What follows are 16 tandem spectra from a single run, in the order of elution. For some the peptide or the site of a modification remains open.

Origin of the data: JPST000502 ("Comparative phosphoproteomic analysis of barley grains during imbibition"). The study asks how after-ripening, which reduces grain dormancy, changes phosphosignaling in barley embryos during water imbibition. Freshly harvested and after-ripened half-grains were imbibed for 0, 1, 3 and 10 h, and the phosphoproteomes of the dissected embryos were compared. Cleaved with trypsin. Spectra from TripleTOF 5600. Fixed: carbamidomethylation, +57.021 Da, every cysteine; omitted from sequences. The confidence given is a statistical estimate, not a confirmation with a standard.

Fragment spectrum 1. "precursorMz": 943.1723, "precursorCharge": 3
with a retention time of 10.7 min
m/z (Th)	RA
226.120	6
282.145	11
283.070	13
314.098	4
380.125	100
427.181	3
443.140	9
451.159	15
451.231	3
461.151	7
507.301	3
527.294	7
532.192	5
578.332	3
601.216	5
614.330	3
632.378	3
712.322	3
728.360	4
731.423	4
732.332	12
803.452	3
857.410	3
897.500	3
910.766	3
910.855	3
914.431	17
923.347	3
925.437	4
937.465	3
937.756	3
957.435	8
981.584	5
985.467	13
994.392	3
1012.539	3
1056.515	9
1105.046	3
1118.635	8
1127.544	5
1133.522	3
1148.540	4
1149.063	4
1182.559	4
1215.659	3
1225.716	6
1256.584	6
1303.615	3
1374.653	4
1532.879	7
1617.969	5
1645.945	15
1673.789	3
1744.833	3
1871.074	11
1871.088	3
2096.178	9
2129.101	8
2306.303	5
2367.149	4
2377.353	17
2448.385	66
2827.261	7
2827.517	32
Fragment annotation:
int PQ: 226.120
y3-H3PO4: 282.145
y2: 283.070
y3: 380.125
y4: 451.159
int PQPQ: 451.231
int PQPLAA: 578.332
b13^2+: 731.423
y7: 732.332
y9: 957.435
b9: 981.584
b10: 1118.635
y11: 1182.559
b14: 1532.879
a15: 1617.969
b15: 1645.945
b17: 1871.074
b19: 2096.178
b21: 2306.303
b22: 2377.353
b23: 2448.385
precursor: 2827.517
Likeliest peptide: RLSAAQLLQHPFVALPQPQPLAAPPS(+79.97)
Confidence: fairly high, 90%
PTMs: phosphorylation on S26
Mass error: +0.2 ppm
Order taken from the database: R1-Q9, P11-V13, P16-Q17, P18-Q19, P20-L21, P25-S26

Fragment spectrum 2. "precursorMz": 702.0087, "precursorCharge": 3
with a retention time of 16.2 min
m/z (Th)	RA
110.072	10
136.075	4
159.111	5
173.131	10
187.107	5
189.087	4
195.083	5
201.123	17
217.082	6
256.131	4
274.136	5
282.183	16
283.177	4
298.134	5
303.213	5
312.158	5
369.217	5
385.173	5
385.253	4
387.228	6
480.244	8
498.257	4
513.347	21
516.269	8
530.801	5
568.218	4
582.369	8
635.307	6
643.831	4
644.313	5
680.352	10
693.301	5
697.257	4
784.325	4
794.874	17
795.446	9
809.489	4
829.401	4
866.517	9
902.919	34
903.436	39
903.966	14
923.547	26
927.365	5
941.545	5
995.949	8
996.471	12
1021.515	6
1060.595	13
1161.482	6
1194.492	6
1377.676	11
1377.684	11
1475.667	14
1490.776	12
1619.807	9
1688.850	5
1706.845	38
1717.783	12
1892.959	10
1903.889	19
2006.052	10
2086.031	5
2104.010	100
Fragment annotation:
immonium H: 110.072
int SV-CO: 159.111
a2: 173.131
int SV: 187.107
int SE-CO: 189.087
b2: 201.123
int SE: 217.082
b3-H2O: 282.183
y2: 303.213
b4-H2O: 369.217
b4: 387.228
b5-H2O: 498.257
y4: 513.347
b5: 516.269
y11-H3PO4^2+: 530.801
y5-H3PO4: 582.369
y5: 680.352
y15^2+: 794.874
y8-H3PO4: 809.489
y9-H3PO4: 866.517
y17^2+: 902.919
y10-H3PO4: 923.547
y19^2+: 995.949
y10: 1021.515
y11-H3PO4: 1060.595
y14-H3PO4: 1377.684
y14: 1475.667
y15-H3PO4: 1490.776
y16-H3PO4: 1619.807
y17-H3PO4: 1706.845
y16: 1717.783
y19-H3PO4: 1892.959
y18: 1903.889
precursor: 2104.010
Likeliest peptide: LSVSEISDDHGGGAVS(+79.97)PLRK
Confidence: high, 99%
PTMs: phosphorylation on S16
Mass error: +2.1 ppm
Order taken from the database: S7-H10, G11-V15, P17-L18, R19-K20

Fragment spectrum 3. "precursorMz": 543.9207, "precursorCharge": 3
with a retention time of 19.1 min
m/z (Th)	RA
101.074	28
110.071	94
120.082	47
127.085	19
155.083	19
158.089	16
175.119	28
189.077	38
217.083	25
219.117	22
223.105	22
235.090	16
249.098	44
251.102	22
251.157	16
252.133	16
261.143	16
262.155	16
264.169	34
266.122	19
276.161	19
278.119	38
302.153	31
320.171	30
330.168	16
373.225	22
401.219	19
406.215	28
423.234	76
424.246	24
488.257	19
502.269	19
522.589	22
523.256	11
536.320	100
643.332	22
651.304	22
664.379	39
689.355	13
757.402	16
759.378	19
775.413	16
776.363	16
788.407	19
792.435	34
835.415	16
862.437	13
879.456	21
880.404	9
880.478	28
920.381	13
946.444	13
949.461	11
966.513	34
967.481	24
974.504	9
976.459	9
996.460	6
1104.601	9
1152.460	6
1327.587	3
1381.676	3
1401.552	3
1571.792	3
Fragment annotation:
immonium H: 110.071
immonium F: 120.082
y1: 175.119
a2: 219.117
y3-NH3: 406.215
y3: 423.234
precursor-CH4SO^3+: 522.589
y4: 536.320
y11-H3PO4^2+: 643.332
y5: 664.379
y6-NH3: 775.413
y6: 792.435
y7-NH3: 862.437
y7: 879.456
y8-NH3: 949.461
y8: 966.513
b9-H3PO4: 996.460
Likeliest peptide: M(+15.99)VS(+79.97)IHSSQQIFTR
Confidence: fairly high, 95%
PTMs: oxidation on M1 and phosphorylation on S3
Mass error: +1.3 ppm
Order taken from the database: M1-H5, F11-T12

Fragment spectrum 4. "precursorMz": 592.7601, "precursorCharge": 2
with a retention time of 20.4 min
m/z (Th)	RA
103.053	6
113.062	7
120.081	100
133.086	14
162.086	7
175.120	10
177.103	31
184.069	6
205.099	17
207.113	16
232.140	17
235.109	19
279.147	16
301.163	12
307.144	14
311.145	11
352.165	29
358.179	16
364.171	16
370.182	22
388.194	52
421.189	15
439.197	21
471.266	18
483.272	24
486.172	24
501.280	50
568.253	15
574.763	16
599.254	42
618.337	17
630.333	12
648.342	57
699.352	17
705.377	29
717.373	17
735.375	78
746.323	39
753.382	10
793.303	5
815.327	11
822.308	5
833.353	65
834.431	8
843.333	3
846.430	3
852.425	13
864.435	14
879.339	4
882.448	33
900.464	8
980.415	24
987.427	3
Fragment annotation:
immonium F: 120.081
y1: 175.120
a2: 177.103
b2: 205.099
int FS-CO: 207.113
y2: 232.140
int FS: 235.109
y3-H3PO4: 301.163
b3: 352.165
y4-H3PO4: 388.194
b4-H2O: 421.189
b4: 439.197
y4: 486.172
y5-H3PO4: 501.280
b5-H2O: 568.253
y5: 599.254
y6-H3PO4: 648.342
b6: 699.352
y7-H3PO4: 735.375
y6: 746.323
y7: 833.353
y8-H3PO4: 882.448
y8: 980.415
Likeliest peptide: GFFSFLSS(+79.97)GR
Confidence: fairly high, 95%
PTMs: phosphorylation on S8
Mass error: -0.6 ppm
Order taken from the database: G1-F2, S7-S8

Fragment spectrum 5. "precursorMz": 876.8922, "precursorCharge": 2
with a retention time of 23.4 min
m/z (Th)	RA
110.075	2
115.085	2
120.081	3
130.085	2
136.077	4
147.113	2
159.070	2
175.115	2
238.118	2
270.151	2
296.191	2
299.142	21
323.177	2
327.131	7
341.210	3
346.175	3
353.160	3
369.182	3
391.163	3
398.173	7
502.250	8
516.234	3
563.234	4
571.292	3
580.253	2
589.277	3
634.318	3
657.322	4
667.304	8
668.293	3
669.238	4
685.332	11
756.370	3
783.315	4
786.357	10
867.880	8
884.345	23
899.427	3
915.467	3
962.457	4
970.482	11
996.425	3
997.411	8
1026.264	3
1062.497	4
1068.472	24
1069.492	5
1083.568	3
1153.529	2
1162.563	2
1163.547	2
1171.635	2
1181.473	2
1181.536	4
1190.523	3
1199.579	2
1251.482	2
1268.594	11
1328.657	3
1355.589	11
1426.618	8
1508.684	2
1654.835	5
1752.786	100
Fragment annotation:
y1-NH3: 130.085
immonium Y: 136.077
y1: 147.113
a2: 299.142
b2: 327.131
b3: 398.173
y4: 502.250
y5: 589.277
a6: 657.322
b6-H2O: 667.304
b6: 685.332
b7: 756.370
y7-H3PO4: 786.357
precursor-H2O^2+: 867.880
y7: 884.345
y9-H3PO4: 970.482
y8: 997.411
y9: 1068.472
y10-H3PO4: 1083.568
y10-H2O: 1163.547
y10: 1181.536
y11: 1268.594
y13-H3PO4: 1328.657
y12: 1355.589
y13: 1426.618
b14-H3PO4: 1508.684
precursor: 1752.786
Likeliest peptide: YYASSIALT(+79.97)NSPEEK
Confidence: medium, 75%
Lower-ranked matches: YYASSIALTNS(+79.97)PEEK - very low, 20%
Positional isomers that this scan does not fully resolve.

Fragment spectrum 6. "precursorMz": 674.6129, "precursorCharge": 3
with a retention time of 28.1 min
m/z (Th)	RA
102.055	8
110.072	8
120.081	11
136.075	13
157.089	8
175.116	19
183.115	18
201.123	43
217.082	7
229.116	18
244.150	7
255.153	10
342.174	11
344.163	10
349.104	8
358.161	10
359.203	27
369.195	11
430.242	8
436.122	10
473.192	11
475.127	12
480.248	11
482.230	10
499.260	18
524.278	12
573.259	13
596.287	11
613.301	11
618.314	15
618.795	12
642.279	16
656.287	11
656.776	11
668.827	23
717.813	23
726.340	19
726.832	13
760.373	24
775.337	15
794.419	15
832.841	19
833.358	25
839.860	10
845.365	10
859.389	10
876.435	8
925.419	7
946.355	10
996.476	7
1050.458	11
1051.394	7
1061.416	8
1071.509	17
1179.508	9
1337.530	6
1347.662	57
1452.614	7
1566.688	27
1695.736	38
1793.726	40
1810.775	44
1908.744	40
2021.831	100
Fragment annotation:
immonium E: 102.055
immonium F: 120.081
y1: 175.116
a2: 201.123
int DT: 217.082
b2: 229.116
y3-NH3: 342.174
b3: 358.161
y3: 359.203
b4: 473.192
y5-H3PO4: 499.260
y6-H3PO4: 613.301
b11^2+: 656.287
y12-H3PO4^2+: 668.827
y12^2+: 717.813
y13-H3PO4^2+: 726.340
y7-H3PO4: 760.373
y13^2+: 775.337
y14^2+: 832.841
y16-NH3^2+: 946.355
y14-H3PO4: 1566.688
y15-H3PO4: 1695.736
y15: 1793.726
y16-H3PO4: 1810.775
y16: 1908.744
precursor: 2021.831
Likeliest peptide: LDEDDTFGRDFNAS(+79.97)PSR
Confidence: high, 98%
PTMs: phosphorylation on S14
Mass error: +0.2 ppm
Order taken from the database: T6-F11, N12-S14, P15-S16

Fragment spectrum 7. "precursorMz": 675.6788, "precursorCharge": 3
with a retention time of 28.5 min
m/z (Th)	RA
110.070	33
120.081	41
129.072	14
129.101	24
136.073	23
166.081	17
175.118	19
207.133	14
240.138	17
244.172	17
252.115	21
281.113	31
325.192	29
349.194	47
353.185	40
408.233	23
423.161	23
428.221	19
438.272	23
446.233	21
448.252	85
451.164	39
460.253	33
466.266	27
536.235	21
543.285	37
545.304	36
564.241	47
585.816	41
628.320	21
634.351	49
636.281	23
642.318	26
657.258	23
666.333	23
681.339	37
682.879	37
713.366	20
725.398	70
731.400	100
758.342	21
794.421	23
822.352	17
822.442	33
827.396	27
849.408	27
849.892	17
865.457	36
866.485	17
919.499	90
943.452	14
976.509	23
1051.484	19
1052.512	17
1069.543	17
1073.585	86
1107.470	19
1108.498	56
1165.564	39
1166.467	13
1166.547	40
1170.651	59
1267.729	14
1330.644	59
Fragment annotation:
y1-H2O: 129.101
b4-H3PO4: 353.185
b4: 451.164
y4: 460.253
b5-H3PO4: 466.266
b5: 564.241
y12^2+: 585.816
y13^2+: 634.351
y14^2+: 682.879
y7: 725.398
y15^2+: 731.400
b7: 758.342
y8: 822.442
y9: 919.499
y10: 976.509
y11: 1073.585
Likeliest peptide: SS(+79.97)PVLPPPPPGPPPPAAQNK
Confidence: medium, 70%
Lower-ranked matches: S(+79.97)SPVLPPPPPGPPPPAAQNK - very low, 25%
Positional isomers that this scan does not fully resolve.

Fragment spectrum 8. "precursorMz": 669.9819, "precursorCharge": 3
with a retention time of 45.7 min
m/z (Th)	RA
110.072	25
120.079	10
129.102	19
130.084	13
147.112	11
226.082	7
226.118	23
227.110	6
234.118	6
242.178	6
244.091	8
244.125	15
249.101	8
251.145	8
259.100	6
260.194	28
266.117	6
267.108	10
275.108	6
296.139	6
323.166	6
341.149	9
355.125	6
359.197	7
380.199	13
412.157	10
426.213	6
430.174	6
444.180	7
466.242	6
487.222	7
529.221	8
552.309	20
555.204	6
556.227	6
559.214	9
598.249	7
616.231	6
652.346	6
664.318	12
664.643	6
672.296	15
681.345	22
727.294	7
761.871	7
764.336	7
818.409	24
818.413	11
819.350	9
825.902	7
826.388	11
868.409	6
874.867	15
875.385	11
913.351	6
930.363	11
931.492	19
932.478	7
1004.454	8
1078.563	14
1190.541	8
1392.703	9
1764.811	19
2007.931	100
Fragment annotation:
immonium H: 110.072
immonium F: 120.079
y1-H2O: 129.102
y1: 147.112
int NE-H2O: 226.082
b2-H2O: 226.118
int NE: 244.091
b2: 244.125
int HE-H2O: 249.101
y2: 260.194
int HE: 267.108
b3-NH3: 341.149
b7^2+: 430.174
y7^2+: 466.242
b4: 487.222
y4: 552.309
int HEYE: 559.214
b5-H2O: 598.249
precursor-NH3^3+: 664.318
y5: 681.345
b6-H2O: 727.294
y6: 818.409
y13^2+: 825.902
b14^2+: 874.867
b8-NH3: 913.351
b8: 930.363
y7: 931.492
y8: 1078.563
b10: 1190.541
y11: 1392.703
y14: 1764.811
precursor: 2007.931
Likeliest peptide: DKNEEENAFLHEYELK
Confidence: high, 99%
PTMs: none
Mass error: +0.9 ppm
Order taken from the database: D1-K2, E6-N7, Y13-E14

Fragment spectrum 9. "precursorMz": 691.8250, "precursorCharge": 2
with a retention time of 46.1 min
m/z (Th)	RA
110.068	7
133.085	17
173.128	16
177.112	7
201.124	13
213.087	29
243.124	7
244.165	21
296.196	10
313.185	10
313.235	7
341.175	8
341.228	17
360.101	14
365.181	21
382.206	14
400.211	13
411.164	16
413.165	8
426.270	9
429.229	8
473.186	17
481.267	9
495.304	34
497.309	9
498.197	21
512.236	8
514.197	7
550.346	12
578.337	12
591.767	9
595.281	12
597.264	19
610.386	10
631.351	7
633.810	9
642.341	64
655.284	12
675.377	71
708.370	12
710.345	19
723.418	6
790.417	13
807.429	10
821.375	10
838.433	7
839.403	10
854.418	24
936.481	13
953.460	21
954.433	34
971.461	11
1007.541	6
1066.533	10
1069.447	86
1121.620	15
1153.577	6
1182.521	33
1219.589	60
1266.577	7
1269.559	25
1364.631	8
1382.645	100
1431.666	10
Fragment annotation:
a2: 173.128
b2: 201.124
y2: 244.165
b3-H2O: 296.196
y3-H3PO4: 313.185
int DDE: 360.101
y4-H3PO4: 400.211
y3: 411.164
b4: 429.229
int IDDE: 473.186
y4: 498.197
y10^2+: 591.767
y5: 597.264
b6-H2O: 655.284
y6: 710.345
y7-H2O: 821.375
y7: 839.403
y8: 954.433
y9-H3PO4: 971.461
y9: 1069.447
y10: 1182.521
y11: 1269.559
precursor: 1382.645
Likeliest peptide: LSIDDELVSS(+79.97)PK
Confidence: high, 99%
PTMs: phosphorylation on S10
Mass error: -1.7 ppm
Order taken from the database: P11-K12

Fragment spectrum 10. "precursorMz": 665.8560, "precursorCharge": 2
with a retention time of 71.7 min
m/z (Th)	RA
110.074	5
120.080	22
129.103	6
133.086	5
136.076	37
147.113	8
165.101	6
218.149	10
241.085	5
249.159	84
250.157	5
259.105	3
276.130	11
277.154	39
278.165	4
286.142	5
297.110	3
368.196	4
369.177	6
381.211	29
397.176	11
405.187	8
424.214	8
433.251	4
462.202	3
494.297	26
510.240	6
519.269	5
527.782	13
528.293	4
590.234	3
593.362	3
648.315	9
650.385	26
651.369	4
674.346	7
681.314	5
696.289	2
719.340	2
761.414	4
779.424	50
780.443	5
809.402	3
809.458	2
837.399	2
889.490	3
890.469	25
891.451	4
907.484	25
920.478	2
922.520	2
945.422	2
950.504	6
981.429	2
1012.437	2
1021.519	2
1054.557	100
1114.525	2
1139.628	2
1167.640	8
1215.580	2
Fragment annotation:
immonium F: 120.080
y1-H2O: 129.103
immonium Y: 136.076
y1: 147.113
y2: 218.149
a2: 249.159
b2: 277.154
y3: 381.211
y4: 494.297
y9-NH3^2+: 519.269
y9^2+: 527.782
y5: 593.362
y6: 650.385
b5: 681.314
y7-H2O: 761.414
y7: 779.424
b7: 837.399
y8-H2O: 889.490
y8-NH3: 890.469
y8: 907.484
b8: 950.504
y9: 1054.557
y10: 1167.640
Likeliest peptide: YLFQEGVLYAK
Confidence: high, 99%
PTMs: none
Mass error: +0.4 ppm
Order taken from the database: none

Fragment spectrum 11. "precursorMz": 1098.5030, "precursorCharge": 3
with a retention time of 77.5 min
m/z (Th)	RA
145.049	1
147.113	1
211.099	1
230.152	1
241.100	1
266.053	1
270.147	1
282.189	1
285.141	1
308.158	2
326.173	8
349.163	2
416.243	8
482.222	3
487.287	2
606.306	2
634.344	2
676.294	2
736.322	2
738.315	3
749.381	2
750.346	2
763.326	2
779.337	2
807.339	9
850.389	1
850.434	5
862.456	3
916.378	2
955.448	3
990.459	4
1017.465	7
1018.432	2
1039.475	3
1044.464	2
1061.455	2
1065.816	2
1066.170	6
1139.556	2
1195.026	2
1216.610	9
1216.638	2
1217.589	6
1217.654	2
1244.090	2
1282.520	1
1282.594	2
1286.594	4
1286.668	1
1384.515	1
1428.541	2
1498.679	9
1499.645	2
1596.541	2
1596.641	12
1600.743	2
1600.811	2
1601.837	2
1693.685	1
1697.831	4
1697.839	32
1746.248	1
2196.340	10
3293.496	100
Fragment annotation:
y1: 147.113
y2-H2O: 230.152
int PHN: 349.163
y4: 416.243
int PPGTE: 482.222
y5: 487.287
y6: 634.344
y7: 749.381
b7: 807.339
y8: 862.456
y18^2+: 955.448
b19-H3PO4^2+: 990.459
b9: 1017.465
y11: 1216.610
b11: 1217.589
y23^2+: 1244.090
b12-H3PO4: 1286.594
b14-H3PO4: 1498.679
b14: 1596.641
y15: 1600.811
b15: 1693.685
y16: 1697.839
precursor: 3293.496
Likeliest peptide: APHNEEEPISLS(+79.97)PDPPGTEPEQIDFAPATK
Confidence: fairly high, 90%
PTMs: phosphorylation on S12
Mass error: +1.8 ppm
Order taken from the database: A1-E7, P8-I9, S10-L11, P13-D14, P16-E19, P20-Q22, P27-T29

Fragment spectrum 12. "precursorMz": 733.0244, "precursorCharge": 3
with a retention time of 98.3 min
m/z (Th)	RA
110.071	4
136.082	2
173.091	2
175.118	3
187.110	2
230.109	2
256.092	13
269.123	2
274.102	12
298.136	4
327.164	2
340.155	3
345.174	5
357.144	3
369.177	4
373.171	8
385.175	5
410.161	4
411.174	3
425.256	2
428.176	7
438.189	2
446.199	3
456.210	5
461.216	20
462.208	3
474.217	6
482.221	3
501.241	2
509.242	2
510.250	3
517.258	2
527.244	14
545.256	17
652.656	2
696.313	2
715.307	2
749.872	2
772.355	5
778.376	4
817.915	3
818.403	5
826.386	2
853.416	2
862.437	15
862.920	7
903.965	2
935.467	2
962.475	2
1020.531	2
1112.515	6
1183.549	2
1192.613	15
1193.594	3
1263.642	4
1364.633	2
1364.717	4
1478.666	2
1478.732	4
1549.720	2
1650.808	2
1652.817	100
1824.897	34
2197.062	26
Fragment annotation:
int TA: 173.091
y1: 175.118
b3-H2O: 256.092
int PGGG: 269.123
b3: 274.102
int TAPG: 327.164
a4: 345.174
int PVDG: 369.177
b4: 373.171
b5-H2O: 456.210
y5: 461.216
b5: 474.217
a6: 517.258
b6-H2O: 527.244
b6: 545.256
y17^2+: 749.872
y8: 772.355
y18^2+: 778.376
y19-H2O^2+: 817.915
y19-NH3^2+: 818.403
y20-H2O^2+: 853.416
y20^2+: 862.437
y22^2+: 962.475
y12-NH3: 1112.515
y13-NH3: 1183.549
y19: 1652.817
y21: 1824.897
precursor: 2197.062
Likeliest peptide: ASDVTAPGGGALAGGSRPVDGGGDR
Confidence: fairly high, 90%
PTMs: none
Mass error: -0.3 ppm
Order taken from the database: A1-D3, G9-R17, P18-D20, G21-D24

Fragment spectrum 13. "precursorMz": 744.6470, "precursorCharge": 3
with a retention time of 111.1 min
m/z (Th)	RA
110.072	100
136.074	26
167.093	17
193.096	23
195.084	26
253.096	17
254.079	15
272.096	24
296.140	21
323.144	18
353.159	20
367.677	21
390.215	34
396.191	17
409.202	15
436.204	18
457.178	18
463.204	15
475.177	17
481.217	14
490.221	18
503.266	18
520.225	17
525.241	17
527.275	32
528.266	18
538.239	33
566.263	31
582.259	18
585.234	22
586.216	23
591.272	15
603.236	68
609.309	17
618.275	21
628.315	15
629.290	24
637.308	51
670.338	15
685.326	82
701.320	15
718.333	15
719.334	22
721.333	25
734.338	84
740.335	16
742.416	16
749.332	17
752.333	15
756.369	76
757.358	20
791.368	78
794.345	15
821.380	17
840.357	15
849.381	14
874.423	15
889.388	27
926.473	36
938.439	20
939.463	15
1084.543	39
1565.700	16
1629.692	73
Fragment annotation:
y7^2+: 367.677
y8^2+: 396.191
b5: 475.177
y5: 566.263
b6-H2O: 585.234
b6-NH3: 586.216
b6: 603.236
y6: 637.308
y7: 734.338
y8: 791.368
b9-H3PO4: 840.357
y9: 938.439
y16-CH4SO: 1565.700
y16: 1629.692
Likeliest peptide: DSSANQPAS(+79.97)PGTTFGPAGQM(+15.99)SK
Confidence: medium, 70%
Lower-ranked matches: DSSANQPASPGT(+79.97)TFGPAGQM(+15.99)SK - very low, 15%; DSSANQPASPGTT(+79.97)FGPAGQM(+15.99)SK - very low, 5%
Positional isomers that this scan does not fully resolve.

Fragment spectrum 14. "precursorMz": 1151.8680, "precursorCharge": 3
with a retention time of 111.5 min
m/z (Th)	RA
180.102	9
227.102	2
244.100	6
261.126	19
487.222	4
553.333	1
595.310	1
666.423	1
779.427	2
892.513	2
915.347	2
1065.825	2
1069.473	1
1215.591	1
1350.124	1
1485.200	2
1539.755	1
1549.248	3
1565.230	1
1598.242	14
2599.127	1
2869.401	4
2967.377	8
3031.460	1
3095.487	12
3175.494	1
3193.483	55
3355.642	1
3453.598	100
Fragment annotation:
int PE: 227.102
b2: 261.126
b4: 487.222
int PTAVAL: 553.333
int PEPTAV: 595.310
y8: 915.347
y10-H3PO4: 1069.473
y21-H3PO4^2+: 1215.591
y22: 2599.127
y26-H3PO4: 2869.401
y26: 2967.377
y28-H3PO4: 3095.487
y28-H2O: 3175.494
y28: 3193.483
precursor: 3453.598
Likeliest peptide: LM(+15.99)PEPTAVALLYAQQQQQLM(+15.99)HDNMGS(+79.97)GIEK
Confidence: low, 55%

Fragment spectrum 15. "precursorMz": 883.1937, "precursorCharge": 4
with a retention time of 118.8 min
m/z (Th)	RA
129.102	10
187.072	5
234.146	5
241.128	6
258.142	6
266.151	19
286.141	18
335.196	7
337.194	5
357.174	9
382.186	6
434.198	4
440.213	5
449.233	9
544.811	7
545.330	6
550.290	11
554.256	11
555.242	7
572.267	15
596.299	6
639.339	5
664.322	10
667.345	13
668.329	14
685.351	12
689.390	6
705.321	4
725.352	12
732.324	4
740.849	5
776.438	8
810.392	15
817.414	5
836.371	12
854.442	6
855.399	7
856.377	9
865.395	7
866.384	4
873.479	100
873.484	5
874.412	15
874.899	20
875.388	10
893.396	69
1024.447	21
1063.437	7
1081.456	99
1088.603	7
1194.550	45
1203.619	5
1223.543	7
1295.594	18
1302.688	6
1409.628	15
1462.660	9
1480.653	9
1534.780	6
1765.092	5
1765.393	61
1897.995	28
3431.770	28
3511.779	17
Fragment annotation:
int SVA: 258.142
b3-H3PO4: 266.151
y11^2+: 544.811
y5: 545.330
int PPQSSV: 596.299
b13-H3PO4^2+: 639.339
y7: 689.390
y8: 776.438
b16^2+: 865.395
y9: 873.479
y11: 1088.603
y12: 1203.619
y13: 1302.688
b15-H3PO4: 1534.780
y19: 1897.995
Likeliest peptide: S(+79.97)PVANNKPLESSAEKPPQSSVVDSKPSGSSVAIR
Confidence: fairly high, 85%
PTMs: phosphorylation on S1
Mass error: -0.1 ppm
Order taken from the database: S1-K15, P17-V21, S24-K25, G28-S29, S30-R34
Likely also present: DAVANTLGMGGDNTNTSK/2 at m/z 883.40, with b2 187.072, b3 286.141, b4 357.174, y4 449.233, b6 572.267, y6 664.322, b7 685.351, y8 836.371, y9 893.396, y11 1081.456, y14 1409.628

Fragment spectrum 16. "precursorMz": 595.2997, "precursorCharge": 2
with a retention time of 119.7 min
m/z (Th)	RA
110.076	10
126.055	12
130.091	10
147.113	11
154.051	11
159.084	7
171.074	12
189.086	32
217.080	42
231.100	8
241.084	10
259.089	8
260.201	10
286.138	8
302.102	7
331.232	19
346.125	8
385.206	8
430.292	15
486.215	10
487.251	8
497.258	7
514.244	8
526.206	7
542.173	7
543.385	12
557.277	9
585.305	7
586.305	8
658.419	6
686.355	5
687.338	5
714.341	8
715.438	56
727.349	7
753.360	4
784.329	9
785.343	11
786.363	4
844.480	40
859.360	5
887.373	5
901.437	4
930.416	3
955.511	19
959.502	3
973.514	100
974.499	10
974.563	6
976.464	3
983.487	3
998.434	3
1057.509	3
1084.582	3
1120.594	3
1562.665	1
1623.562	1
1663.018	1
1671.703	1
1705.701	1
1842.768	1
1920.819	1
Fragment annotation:
y1: 147.113
a2: 189.086
b2: 217.080
y2: 260.201
int EGD: 302.102
y3: 331.232
b3: 346.125
int GDIV: 385.206
y5: 543.385
precursor-H2O^2+: 586.305
y6: 658.419
y7: 715.438
y8: 844.480
b8: 859.360
b9: 930.416
y9-H2O: 955.511
y9: 973.514
Likeliest peptide: SEEEGDIVALK
Confidence: high, 99%
PTMs: none
Mass error: -2.1 ppm
Order taken from the database: S1-E2, I7-V8